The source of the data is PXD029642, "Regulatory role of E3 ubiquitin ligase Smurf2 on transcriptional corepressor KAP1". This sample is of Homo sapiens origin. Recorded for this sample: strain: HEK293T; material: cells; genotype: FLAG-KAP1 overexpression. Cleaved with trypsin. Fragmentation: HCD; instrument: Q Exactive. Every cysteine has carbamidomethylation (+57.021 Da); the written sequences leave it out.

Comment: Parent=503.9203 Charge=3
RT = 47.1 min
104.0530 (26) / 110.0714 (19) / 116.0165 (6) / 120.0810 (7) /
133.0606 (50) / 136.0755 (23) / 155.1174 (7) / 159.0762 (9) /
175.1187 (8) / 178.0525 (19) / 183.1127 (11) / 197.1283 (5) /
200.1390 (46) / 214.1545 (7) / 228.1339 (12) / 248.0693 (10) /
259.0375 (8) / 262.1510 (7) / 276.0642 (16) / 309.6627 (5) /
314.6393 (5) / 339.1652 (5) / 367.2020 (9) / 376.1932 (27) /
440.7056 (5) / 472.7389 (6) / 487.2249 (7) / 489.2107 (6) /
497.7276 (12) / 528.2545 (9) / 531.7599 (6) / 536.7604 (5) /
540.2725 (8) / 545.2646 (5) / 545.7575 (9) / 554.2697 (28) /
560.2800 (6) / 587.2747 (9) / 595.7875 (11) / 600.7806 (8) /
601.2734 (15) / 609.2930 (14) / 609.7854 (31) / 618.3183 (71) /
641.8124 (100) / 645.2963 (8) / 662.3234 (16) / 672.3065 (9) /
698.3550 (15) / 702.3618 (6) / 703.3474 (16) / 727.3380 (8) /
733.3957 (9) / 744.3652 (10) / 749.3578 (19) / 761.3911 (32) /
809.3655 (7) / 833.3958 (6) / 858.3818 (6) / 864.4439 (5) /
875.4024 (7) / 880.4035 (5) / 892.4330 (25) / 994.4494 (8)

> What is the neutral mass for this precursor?
By the relation M = (m/z − 1.00728) × 3, M is 1508.739 Da.

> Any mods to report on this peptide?
Nope.

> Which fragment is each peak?
y1 +R = 175.1187; y2 +S = 262.1510; y3 +N = 376.1932; y5 +LE = 618.3183; y5^2+ = 309.6627; y6 +M = 749.3578; y9^2+ +RDV = 560.2800; y10^2+ +Y = 641.8124; y11^2+ +L = 698.3550; b2 +NL = 228.1339; b5 +YRD = 662.3234; b6 +V = 761.3911; b7 +M = 892.4330; y4-H2O = 487.2249; b5-NH3 = 645.2963; b6-NH3 = 744.3652; b7-NH3 = 875.4024; a2 = 200.1390; a6 = 733.3957; imm. M = 104.0530; imm. Y = 136.0755

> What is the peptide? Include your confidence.
  NLYRDVMLENSR - confident

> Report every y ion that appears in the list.
y1, y2, y3, y5, y6, y9, y10 and y11.

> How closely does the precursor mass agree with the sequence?
Taking 503.9208 as the calculated m/z, the error equals -1.0 ppm.

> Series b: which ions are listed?
b2, b5, b6 and b7.

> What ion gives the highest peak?
You are looking at y10^2+ at m/z 641.8124, which corresponds to the last 10 residues (YRDVMLENSR), charge 2+.